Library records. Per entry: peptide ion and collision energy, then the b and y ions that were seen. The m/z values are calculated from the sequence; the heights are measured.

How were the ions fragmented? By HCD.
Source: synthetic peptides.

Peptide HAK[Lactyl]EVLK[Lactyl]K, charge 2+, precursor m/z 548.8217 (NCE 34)
147.11,538 "y1"
209.10,819 "b2"
269.63,24 "b4²⁺"
319.17,29 "b5²⁺"
347.23,967 "y2"
409.22,227 "b3"
460.31,296 "y3"
475.77,18 "b7²⁺"
480.29,28 "y7²⁺"
538.26,418 "b4"
559.38,187 "y4"
637.33,819 "b5"
688.42,206 "y5"
750.41,999 "b6"
888.54,620 "y6"
950.53,260 "b7"
959.58,616 "y7"

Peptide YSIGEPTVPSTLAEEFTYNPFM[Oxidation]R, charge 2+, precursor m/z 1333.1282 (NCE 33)
175.12,342 "y1"
251.10,555 "b2"
322.15,65 "y2"
364.19,75 "b3"
421.21,273 "b4"
469.22,37 "y3"
550.25,394 "b5"
566.28,612 "y4"
647.30,53 "b6"
680.32,385 "y5"
748.35,69 "b7"
843.38,204 "y6"
847.42,185 "b8"
909.92,95 "y15²⁺"
944.43,249 "y7"
1091.50,364 "y8"
1220.54,240 "y9"
1349.58,254 "y10"
1420.62,361 "y11"
1533.70,129 "y12"
1634.75,102 "y13"
1721.78,84 "y14"
1818.84,999 "y15"
1917.91,45 "y16"

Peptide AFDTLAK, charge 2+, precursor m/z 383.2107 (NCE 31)
147.11,185 "y1"
218.15,261 "y2"
219.11,123 "b2"
331.23,89 "y3"
334.14,44 "b3"
347.69,34 "y6²⁺"
432.28,215 "y4"
435.19,14 "b4"
547.31,999 "y5"
548.27,8 "b5"
694.38,245 "y6"

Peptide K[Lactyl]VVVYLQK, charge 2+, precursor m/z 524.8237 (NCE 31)
147.11,416 "y1"
275.17,305 "y2"
300.19,468 "b2"
375.23,1 "y6²⁺"
388.26,260 "y3"
399.26,212 "b3"
498.33,68 "b4"
551.32,245 "y4"
650.39,314 "y5"
661.39,55 "b5"
749.46,999 "y6"
774.48,20 "b6"
848.52,167 "y7"
902.53,1 "b7"

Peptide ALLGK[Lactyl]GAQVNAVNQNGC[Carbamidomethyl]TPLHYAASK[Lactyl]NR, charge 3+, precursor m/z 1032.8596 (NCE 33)
175.12,306 "y1"
185.13,581 "b2"
289.16,61 "y2"
298.21,145 "b3"
355.23,91 "b4"
489.28,129 "y3"
509.76,77 "y8²⁺"
555.35,159 "b5"
576.31,266 "y4"
612.37,81 "b6"
614.83,137 "y10²⁺"
647.35,314 "y5"
718.38,779 "y6"
811.47,106 "b8"
881.45,959 "y7"
1018.51,667 "y8"
1228.64,999 "y10"
1271.61,141 "y23²⁺"
1329.69,190 "y11"
1400.18,86 "y25²⁺"

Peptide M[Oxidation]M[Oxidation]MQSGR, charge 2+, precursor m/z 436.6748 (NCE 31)
175.12,112 "y1"
232.14,125 "y2"
289.64,36 "y5²⁺"
295.08,224 "b2"
319.17,369 "y3"
363.16,198 "y6²⁺"
426.12,40 "b3"
447.23,849 "y4"
554.18,14 "b4"
578.27,999 "y5"
641.21,2 "b5"
725.31,185 "y6"

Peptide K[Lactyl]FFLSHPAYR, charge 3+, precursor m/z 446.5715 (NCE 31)
175.12,736 "y1"
253.64,311 "y4²⁺"
322.17,235 "y5²⁺"
338.18,206 "y2"
348.19,263 "b2"
365.69,160 "y6²⁺"
409.22,166 "y3"
416.72,25 "b6²⁺"
422.23,257 "y7²⁺"
465.25,6 "b7²⁺"
495.26,127 "b3"
495.76,347 "y8²⁺"
506.27,999 "y4"
569.30,286 "y9²⁺"
608.34,8 "b4"
643.33,124 "y5"
695.38,46 "b5"
730.36,405 "y6"
843.45,91 "y7"

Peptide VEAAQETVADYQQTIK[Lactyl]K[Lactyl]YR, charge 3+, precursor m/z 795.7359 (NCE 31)
175.12,745 "y1"
229.12,449 "b2"
300.16,457 "b3"
338.18,500 "y2"
369.71,55 "y4²⁺"
371.19,190 "b4"
426.25,115 "y5²⁺"
476.78,46 "y6²⁺"
499.25,163 "b5"
538.30,630 "y3"
540.81,48 "y7²⁺"
628.29,120 "b6"
729.34,138 "b7"
738.41,999 "y4"
828.41,134 "b8"
828.93,18 "y12²⁺"
851.50,473 "y5"
952.55,591 "y6"
1014.47,179 "b10"
1080.60,572 "y7"
1177.54,4 "b11"
1208.66,107 "y8"
1305.60,9 "b12"
1371.73,27 "y9"
1486.75,35 "y10"
1534.70,13 "b14"
1557.79,58 "y11"
1647.79,2 "b15"
1656.86,16 "y12"
1886.95,4 "y14"

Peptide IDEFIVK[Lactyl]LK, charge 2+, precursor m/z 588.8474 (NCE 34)
147.11,422 "y1"
229.12,992 "b2"
260.20,341 "y2"
358.16,380 "b3"
460.31,740 "y3"
505.23,318 "b4"
559.38,999 "y4"
672.47,643 "y5"
819.53,521 "y6"
948.58,539 "y7"
1063.60,787 "y8"

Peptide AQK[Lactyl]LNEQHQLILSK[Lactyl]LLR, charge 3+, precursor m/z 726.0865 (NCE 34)
175.12,820 "y1"
200.10,553 "b2"
288.20,150 "y2"
400.22,672 "b3"
575.29,95 "b9²⁺"
601.40,119 "y4"
646.91,222 "y10²⁺"
688.44,602 "y5"
710.94,54 "y11²⁺"
775.46,107 "y12²⁺"
801.52,999 "y6"
832.48,443 "y13²⁺"
889.02,511 "y14²⁺"
914.60,800 "y7"
989.08,527 "y15²⁺"
1027.69,831 "y8"
1155.75,635 "y9"
1292.80,290 "y10"

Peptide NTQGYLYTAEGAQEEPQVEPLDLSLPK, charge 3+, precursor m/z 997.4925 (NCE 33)
147.11,158 "y1"
216.10,125 "b2"
244.17,687 "y2"
344.16,52 "b3"
357.25,129 "y3"
401.18,128 "b4"
441.77,80 "y8²⁺"
444.28,156 "y4"
557.37,225 "y5"
564.24,105 "b5"
668.38,308 "y12²⁺"
672.39,76 "y6"
677.33,109 "b6"
785.48,35 "y7"
840.39,85 "b7"
882.53,999 "y8"
941.44,65 "b8"
1011.57,460 "y9"
1012.47,48 "b9"
1110.64,460 "y10"
1198.54,34 "b11"
1238.70,41 "y11"
1335.75,990 "y12"
1464.79,74 "y13"
1593.84,58 "y14"

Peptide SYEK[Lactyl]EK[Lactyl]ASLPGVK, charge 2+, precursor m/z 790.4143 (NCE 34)
147.11,768 "y1"
246.18,191 "y2"
251.10,168 "b2"
303.20,544 "y3"
380.15,56 "b3"
400.26,999 "y4"
513.34,93 "y5"
534.25,31 "b8²⁺"
580.26,61 "b4"
600.37,115 "y6"
671.41,150 "y7"
871.52,137 "y8"
1000.57,83 "y9"
1334.65,43 "b11"